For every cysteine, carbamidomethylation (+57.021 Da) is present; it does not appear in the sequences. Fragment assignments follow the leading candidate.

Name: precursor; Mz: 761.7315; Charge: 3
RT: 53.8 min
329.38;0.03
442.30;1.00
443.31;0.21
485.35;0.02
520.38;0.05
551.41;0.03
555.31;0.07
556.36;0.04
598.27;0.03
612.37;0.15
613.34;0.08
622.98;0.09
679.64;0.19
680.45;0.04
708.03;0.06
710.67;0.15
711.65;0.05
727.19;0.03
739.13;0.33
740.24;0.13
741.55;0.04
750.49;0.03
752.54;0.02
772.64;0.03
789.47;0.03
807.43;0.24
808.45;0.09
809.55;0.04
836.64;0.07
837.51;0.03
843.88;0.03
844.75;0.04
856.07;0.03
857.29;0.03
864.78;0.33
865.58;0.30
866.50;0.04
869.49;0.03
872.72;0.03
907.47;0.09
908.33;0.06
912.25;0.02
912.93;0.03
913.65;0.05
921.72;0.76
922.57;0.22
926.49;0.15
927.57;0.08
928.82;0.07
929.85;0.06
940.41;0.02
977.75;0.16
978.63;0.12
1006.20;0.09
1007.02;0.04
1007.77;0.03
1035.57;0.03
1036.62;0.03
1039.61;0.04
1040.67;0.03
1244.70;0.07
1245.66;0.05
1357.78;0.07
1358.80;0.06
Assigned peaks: y4 at 442.30; y5 +I at 555.31; y6 +G at 612.37; y8 +EQ at 869.49; y9 +G at 926.49; y10 +I at 1039.61; y10++ at 520.38; y14++ at 710.67; y15++ +G at 739.13; y18++ +GPI at 872.72; y20++ +PP[Oxidation] at 977.75; y21++ +G at 1006.20; b9 at 807.43; b14 at 1244.70; b14++ at 622.98; b15 +I at 1357.78; b15++ at 679.64; b16++ +G at 708.03; b19++ +EQG at 864.78; b20++ +I at 921.72; b9-H2O at 789.47; y4 isotope at 443.31; y5 isotope at 556.36; y6 isotope at 613.34; b9 isotope at 808.45; y9 isotope at 927.57; y10 isotope at 1040.67; b14 isotope at 1245.66; b15 isotope at 1358.80
Top hit: GSQGPP[Oxidation]GPIGPP[Oxidation]GLIGEQGIP[Oxidation]GPR (confidence 70%); none of these (confidence 30%)
Neutral mass: 2282.173 Da

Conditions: Taxonomy: Rattus norvegicus. The study compares the extracellular matrix proteome of the outer fraction (capsule, subcapsular cells and zona glomerulosa) and the inner fraction (zona fasciculata/reticularis) of the rat adrenal cortex after decellularization. Samples from male and female rats (three pooled samples per sex and fraction, five animals each) were also compared by sex using label-free quantification. The sample: strain: Sprague-Dawley; extract: decellularized extracellular matrix; sex: female. The sample was digested using trypsin. Mass spectrometer: LTQ Orbitrap Velos. Fragmentation method: CID. Fragment m/z values are accurate only to about 0.5.